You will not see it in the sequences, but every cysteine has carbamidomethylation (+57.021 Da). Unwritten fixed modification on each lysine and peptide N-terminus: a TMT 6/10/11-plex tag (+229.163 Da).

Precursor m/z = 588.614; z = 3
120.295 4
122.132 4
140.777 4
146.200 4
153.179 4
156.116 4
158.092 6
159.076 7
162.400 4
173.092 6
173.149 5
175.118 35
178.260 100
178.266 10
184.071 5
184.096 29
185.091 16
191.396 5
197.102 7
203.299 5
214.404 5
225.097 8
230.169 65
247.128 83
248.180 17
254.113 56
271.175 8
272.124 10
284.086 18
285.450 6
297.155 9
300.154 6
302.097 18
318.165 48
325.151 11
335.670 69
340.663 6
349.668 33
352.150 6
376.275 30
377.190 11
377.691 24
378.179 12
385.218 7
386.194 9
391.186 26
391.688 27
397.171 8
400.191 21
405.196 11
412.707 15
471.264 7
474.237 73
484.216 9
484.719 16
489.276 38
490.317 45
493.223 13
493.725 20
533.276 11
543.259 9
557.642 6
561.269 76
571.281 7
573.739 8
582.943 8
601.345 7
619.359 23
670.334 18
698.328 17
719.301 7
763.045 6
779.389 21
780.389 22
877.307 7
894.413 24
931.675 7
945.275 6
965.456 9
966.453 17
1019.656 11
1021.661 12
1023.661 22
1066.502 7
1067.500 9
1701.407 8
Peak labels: 376.28: y1 | 490.32: y2 | 619.36: y3 | 779.39: y4 | 894.41: y5 | 965.46: y6 | 1066.50: y7 | 474.24: b2 | 561.27: b3 | 698.33: b4 | 349.67: b4++ | 400.19: b5++ | 493.22: b7++ | 601.35: y3-H2O | 543.26: b3-H2O | 340.66: b4-H2O++ | 391.19: b5-H2O++ | 484.22: b7-H2O++ | 533.28: a3 | 670.33: a4 | 230.17: cleaved tag | 1067.50: y7 M+1
Rank 1: EDSHTADCENK (99%)
Chemical formula: C65[13C]8H116N18[15N]2O28S
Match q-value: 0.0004
From protein: Rho GTPase-activating protein 29 (Arhgap29, A0A9J7HAP0)
Residues: 939-949

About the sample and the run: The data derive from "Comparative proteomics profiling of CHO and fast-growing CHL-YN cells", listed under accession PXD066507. Sample: Cricetulus griseus. Sample conditions: tmt channels: CHO-K1-IgG cells, CHL-YN-IgG cells, lung tissue (triplicates); fraction: 23. The protein sample was treated with trypsin for digestion. Mass spectrometer Orbitrap Fusion Lumos, fragmentation HCD.